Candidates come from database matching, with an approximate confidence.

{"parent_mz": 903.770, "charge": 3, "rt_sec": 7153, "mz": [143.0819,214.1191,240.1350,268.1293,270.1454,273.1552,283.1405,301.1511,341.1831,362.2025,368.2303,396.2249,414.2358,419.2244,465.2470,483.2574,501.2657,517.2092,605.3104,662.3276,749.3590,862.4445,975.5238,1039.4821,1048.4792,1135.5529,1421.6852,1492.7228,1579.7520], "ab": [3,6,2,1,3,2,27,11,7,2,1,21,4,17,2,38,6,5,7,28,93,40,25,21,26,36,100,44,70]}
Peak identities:
1421.69: y(13)+
749.36: y(7)+
1579.75: y(15)+
1492.72: y(14)+
862.44: y(8)+
483.26: b(5)-H2O+
1135.55: y(10)+
662.33: y(6)+
283.14: b(3)-H2O+
1048.48: y(20)++
975.52: y(9)+
396.22: b(4)-H2O+
1039.48: y(20)-H2O++
419.22: y(4)+
301.15: b(3)+
605.31: y(5)+
214.12: b(2)+
501.27: b(5)+
517.21: int(PTSC(+57.02)A)
414.24: b(4)+
143.08: b(1)+
273.16: a(3)+
362.20: y(3)+
Top hit: (+43.01)-VASISLPTSC(+57.02)ASAGTQC(+57.02)LISGWGNTK
Match probability: 80%
Competing matches: something unlisted (prob. 20%)
Measured neutral mass: 2708.288 Da

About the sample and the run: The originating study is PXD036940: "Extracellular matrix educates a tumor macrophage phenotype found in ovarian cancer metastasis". Source species: Homo sapiens. The digestion used trypsin. The mass spectrometer used for acquisition was Q Exactive.